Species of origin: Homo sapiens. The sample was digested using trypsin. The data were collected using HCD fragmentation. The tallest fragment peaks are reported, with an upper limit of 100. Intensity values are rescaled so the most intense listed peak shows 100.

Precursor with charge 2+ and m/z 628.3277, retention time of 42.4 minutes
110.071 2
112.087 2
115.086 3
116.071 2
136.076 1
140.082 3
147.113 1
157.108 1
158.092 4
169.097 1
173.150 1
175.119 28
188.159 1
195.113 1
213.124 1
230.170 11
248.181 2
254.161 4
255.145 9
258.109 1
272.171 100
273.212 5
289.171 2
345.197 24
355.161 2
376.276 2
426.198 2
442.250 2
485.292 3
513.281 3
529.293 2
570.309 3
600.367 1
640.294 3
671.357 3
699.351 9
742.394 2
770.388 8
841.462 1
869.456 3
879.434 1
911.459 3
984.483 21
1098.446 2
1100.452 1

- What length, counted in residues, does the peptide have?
  It has 10 residues.

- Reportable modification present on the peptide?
  Yes, as follows: a TMT 6/10/11-plex tag on the N-terminus.

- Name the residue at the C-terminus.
  Arginine, symbol R.

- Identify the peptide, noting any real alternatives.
  [TMT6plex]-DPAGEAVDPR
Reliability: 0.99
Other possibilities: -

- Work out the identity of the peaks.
  272.171 = y2, 175.119 = y1, 345.197 = b1, 984.483 = b8, 230.170 = tag ion, 699.351 = b5, 255.145 = y2-NH3, 770.388 = b6, 158.092 = y1-NH3, 254.161 = y2-H2O, 869.456 = b7, 911.459 = y9, 671.357 = a5, 570.309 = b4, 485.292 = a3, 112.087 = imm. R-NH3, 742.394 = a6, 355.161 = internal PAGE, 442.250 = b2, 426.198 = internal PAGEA, 157.108 = y1-H2O, 841.462 = a7, 258.109 = internal AGE, 169.097 = internal PA

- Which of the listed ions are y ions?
  y1, y2 and y9.

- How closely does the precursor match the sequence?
  Error in ppm: +0.1 (calculated m/z 628.3276).